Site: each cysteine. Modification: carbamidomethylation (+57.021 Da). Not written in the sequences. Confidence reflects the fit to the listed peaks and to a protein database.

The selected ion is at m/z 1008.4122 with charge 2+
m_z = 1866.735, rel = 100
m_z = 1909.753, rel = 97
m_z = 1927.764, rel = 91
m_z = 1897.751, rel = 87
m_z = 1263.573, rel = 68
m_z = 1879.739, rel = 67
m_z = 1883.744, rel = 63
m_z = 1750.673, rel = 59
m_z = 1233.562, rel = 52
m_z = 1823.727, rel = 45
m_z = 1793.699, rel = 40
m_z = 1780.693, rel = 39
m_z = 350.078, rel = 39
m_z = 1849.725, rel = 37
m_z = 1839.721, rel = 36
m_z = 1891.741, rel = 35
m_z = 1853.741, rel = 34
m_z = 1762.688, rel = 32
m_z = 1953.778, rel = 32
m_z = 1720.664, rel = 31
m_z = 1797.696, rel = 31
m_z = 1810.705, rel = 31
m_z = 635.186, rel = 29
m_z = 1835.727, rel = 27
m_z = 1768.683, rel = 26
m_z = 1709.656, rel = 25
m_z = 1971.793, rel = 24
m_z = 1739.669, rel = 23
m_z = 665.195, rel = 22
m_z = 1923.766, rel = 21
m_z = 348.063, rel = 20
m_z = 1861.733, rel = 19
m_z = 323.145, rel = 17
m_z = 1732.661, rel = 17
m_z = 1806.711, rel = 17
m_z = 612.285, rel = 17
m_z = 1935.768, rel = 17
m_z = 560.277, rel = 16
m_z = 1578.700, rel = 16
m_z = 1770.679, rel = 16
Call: no peptide assigned
Precursor neutral mass: 2014.810 Da

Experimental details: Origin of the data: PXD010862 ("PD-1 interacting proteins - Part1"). The sample was prepared from Mus musculus. Experimental condition: material: CD4+ effector T cells; extract: Strep-Tactin affinity purification of PD-1 complexes. The protein sample was treated with trypsin for digestion. The data come from Orbitrap Fusion Lumos. Where isotope peaks gave a fragment's charge, it was converted to its singly charged m/z.